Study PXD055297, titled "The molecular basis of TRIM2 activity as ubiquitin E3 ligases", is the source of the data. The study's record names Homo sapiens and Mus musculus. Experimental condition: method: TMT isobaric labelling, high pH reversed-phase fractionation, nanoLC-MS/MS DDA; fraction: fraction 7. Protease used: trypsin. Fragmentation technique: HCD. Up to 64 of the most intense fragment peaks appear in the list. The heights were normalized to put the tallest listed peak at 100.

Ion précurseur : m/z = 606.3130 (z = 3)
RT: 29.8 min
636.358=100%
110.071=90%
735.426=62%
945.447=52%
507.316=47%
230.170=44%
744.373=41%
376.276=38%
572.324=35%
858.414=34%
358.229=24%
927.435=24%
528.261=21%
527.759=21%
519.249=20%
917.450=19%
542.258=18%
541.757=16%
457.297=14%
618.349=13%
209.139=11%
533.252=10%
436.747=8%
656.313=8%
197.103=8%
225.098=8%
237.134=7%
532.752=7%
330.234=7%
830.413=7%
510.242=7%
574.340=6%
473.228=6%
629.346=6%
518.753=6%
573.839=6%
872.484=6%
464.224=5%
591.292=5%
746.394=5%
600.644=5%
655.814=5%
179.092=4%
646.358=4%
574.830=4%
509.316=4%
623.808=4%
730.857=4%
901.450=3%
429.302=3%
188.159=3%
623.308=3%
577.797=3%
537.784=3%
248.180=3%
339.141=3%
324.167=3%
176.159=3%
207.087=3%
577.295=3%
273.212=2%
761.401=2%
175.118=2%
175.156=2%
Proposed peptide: (tmt)-QVDGDNSHVEMK(tmt)
Chance of being right: 99%
Other contenders: none found
PTMs: a TMT 6/10/11-plex tag on the N-terminus and a TMT 6/10/11-plex tag on K12 | Chemical formula: C70[13C]8H127N19[15N]2O26S | Precursor mass error: -1.1 ppm | Share of listed intensity explained: 81% | Bond coverage: 11 of 11 | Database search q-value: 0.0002 | Order not fixed by the main ion series: none
Fragment matches: imm(H) 110.07; internal-SH-CO 197.10; internal-SH-H2O 207.09; internal-HV-CO 209.14; internal-SH 225.10; cleaved tag 230.17; internal-HV 237.13; internal-SHV 324.17; a1 330.23; internal-NSH 339.14; b1 358.23; y1 376.28; a2 429.30; y5++ 436.75; b2 457.30; y2 507.32; b8-H2O++ 532.75; b8++ 541.76; b8++ iso1 542.26; b3 572.32; b9++ 591.29; precursor-NH3+++ 600.64; y3-H2O 618.35; y9++ 623.31; y9++ iso1 623.81; b4 629.35; y3 636.36; b10++ 655.81; y4 735.43; b5 744.37; b6 858.41; y5 872.48; a7 917.45; b7-H2O 927.44; b7 945.45